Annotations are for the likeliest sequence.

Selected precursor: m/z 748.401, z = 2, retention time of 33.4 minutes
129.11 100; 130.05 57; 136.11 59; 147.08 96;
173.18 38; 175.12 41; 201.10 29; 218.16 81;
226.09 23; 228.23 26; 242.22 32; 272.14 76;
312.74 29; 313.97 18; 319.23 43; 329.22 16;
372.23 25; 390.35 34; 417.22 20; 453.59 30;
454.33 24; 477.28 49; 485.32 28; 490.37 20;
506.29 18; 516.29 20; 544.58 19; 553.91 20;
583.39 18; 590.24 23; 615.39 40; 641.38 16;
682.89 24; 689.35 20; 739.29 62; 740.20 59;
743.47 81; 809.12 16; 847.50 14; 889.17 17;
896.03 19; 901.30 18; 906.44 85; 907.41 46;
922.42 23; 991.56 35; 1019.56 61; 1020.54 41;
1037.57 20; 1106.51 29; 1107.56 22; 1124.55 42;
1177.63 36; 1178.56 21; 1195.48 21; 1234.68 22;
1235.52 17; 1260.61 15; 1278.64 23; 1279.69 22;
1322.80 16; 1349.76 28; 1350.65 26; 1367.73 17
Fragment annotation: 129.11 = a_1, 147.08 = y_1, 906.44 = b_7, 743.47 = b_6, 218.16 = y_2, 739.29 = prec-H2O++, 1019.56 = b_8, 136.11 = imm Y, 477.28 = y_5, 907.41 = b_7 M+1, 319.23 = y_3, 1020.54 = b_8 M+1, 615.39 = b_5, 1177.63 = b_10, 390.35 = y_4, 201.10 = y_2-NH3, 1106.51 = b_9, 1349.76 = b_12, 1350.65 = b_12 M+1, 372.23 = y_4-H2O or b_6++, 590.24 = y_6, 1278.64 = b_11, 1107.56 = b_9 M+1, 1279.69 = b_11 M+1, 1178.56 = b_10 M+1, 553.91 = b_9++, 516.29 = b_4, 417.22 = b_3, 1260.61 = b_11-H2O
What it could be:
  REMVVQYISATAK 99%
Theoretical neutral mass: 1494.7864 Da; Explained intensity: 57%; Bonds covered: 10 of 12; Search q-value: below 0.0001; Protein match: Protein diaphanous homolog 2 (DIAPH2, O60879); Residues: 136-148; Order not fixed by the main ion series: R1-M3

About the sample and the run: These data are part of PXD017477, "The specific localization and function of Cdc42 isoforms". The sample under study is from Homo sapiens. The study asks whether the two splice isoforms of CDC42, the ubiquitous (CDC42u) and the brain isoform (CDC42b), bind different partners. GFP-tagged constitutively active forms of each isoform, and a GFP-only control, were expressed in HEK cells and pulled down with GFP-Trap beads. Co-precipitated proteins were identified by LC-MS/MS with 4 replicates per condition. Sample conditions: strain: HEK; material: cell lysate; extract: GFP-Trap immunoprecipitation, on-bead trypsin/LysC digest; time: 2 days after transfection. The proteins underwent trypsin digestion. The instrument was Orbitrap Fusion, and the fragmentation method was HCD. MS2 resolution: low (0.5 m/z tolerance).